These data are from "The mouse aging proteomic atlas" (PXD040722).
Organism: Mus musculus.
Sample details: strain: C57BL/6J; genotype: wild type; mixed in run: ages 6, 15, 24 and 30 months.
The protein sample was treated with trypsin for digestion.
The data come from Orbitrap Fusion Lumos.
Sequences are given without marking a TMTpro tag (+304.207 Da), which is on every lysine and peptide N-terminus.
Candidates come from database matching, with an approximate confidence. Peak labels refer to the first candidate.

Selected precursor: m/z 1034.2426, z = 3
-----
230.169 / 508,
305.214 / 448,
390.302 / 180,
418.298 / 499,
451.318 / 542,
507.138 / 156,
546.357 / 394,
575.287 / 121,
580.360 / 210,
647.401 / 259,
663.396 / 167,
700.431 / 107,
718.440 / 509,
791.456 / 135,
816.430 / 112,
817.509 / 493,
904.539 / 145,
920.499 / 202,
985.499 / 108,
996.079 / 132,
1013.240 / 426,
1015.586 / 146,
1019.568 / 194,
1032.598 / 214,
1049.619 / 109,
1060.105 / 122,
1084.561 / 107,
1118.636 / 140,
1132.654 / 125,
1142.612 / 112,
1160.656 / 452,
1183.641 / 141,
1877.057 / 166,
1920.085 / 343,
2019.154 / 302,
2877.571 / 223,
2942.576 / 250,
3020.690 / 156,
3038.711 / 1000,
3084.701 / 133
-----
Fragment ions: 451.318: y1 +K, 580.360: y2 +E, 1142.612: y14²⁺, 418.298: b1 +L, 546.357: b2 +Q, 647.401: b3 +T, 718.440: b4 +A, 817.509: b5 +V, 904.539: b6 +S, 1032.598: b7 +Q, 1160.656: b8 +Q, 663.396: y3-CH4SO, 791.456: y4-CH4SO, 920.499: y5-CH4SO, 1019.568: y6-CH4SO, 1118.636: y7-CH4SO, 1877.057: y11-CH4SO, 700.431: b4-H2O, 390.302: a1, 1132.654: a8, 305.214: intact tag
Best match: LQTAVSQQPNKDVVEQM[Oxidation]EK
Estimated probability: 99%
PTMs: oxidation on M17
Elemental formula: C115[13C]21H229N29[15N]6O43S
Precursor error: +0.1 ppm
Bonds covered: 10 of 18
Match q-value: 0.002
Protein's organism: Mus musculus